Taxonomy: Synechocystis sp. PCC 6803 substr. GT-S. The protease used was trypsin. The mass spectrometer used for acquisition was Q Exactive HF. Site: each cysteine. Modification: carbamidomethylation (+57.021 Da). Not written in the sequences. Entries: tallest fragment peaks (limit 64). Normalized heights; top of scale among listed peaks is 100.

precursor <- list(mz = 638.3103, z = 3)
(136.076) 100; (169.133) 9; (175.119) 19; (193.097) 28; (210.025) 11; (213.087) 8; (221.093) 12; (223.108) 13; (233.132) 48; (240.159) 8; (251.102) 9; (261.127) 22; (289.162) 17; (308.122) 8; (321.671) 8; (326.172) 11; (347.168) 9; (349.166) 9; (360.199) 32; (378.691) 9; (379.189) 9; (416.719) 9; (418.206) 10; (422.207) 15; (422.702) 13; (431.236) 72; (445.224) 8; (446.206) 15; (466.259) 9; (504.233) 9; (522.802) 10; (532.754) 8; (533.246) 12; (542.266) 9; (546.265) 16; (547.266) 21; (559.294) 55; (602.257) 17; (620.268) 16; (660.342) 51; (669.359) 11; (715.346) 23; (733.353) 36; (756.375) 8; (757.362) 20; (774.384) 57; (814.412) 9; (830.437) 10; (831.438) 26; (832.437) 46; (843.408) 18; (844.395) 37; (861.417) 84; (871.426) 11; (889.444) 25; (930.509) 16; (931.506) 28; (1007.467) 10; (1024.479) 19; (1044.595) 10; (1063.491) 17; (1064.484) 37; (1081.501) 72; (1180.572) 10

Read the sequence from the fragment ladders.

The uncharged mass of the precursor at m/z 638.3103 (3+) is 1911.909 Da.

y fragments, read from the C-terminus, starting with one water and one proton (19.018):
y1 175.119: +156.101 = R
y2 289.162: +114.043 = N
y3 360.199: +71.037 = A
y4 431.236: +71.037 = A
y5 559.294: +128.058 = Q
y6 660.342: +101.048 = T
y7 774.384: +114.042 = N
y8 861.417: +87.033 = S
y9 1024.479: +163.062 = Y
y10 1081.501: +57.022 = G
y11 1180.572: +99.071 = V
Step from the last y ion to MH+: 732.34 = a gap, left open

b series from the N-terminal end, starting value H+ (1.007):
b2 261.127: +260.120 = a mass that would fit L/I + M(+15.99), or P + Y
b4 446.206: +185.079 = a mass that would fit A + N, or G + Q
b6 620.268: +174.062 = a mass that would fit S + S
b7 733.353: +113.085 = L/I
b? 889.444: +156.091 = a mass that would fit R, or G + V

Combined: <260.120><185.079><174.062>LVGYSNTQAANR. These steps give only the mass of each gap. Each L may be isoleucine.

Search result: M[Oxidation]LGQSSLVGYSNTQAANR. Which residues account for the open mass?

M[Oxidation]L accounts for the 260.120 gap (calc. 260.119).
GQ accounts for the 185.079 gap (calc. 185.080).
SS accounts for the 174.062 gap (calc. 174.064).
The peptide's calculated mass is 1911.911 Da.

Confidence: 99%
Fragment matches: y1 = 175.12, y2 = 289.16, y3 = 360.20, y4 = 431.24, y5 = 559.29, y6 = 660.34, y7 = 774.38, y8 = 861.42, y9 = 1024.48, y10 = 1081.50, y11 = 1180.57, b2 = 261.13, b4 = 446.21, b6 = 620.27, b7 = 733.35, b9 = 889.44, y5-17 = 542.27, y6-18(2+) = 321.67, y7-18 = 756.38, y7-17 = 757.36, y7-18(2+) = 378.69, y8-18 = 843.41, y8-17 = 844.40, y8-18(2+) = 422.21, y8-17(2+) = 422.70, y9-17(2+) = 504.23, y10-18 = 1063.49, y10-17 = 1064.48, b6-18 = 602.26, b7-64 = 669.36, b7-18 = 715.35, b8-18 = 814.41, b9-18 = 871.43, a2 = 233.13, int GY-28 = 193.10, int GY = 221.09, int YS-28 = 223.11, int YS = 251.10, int GYS = 308.12, Y immonium = 136.08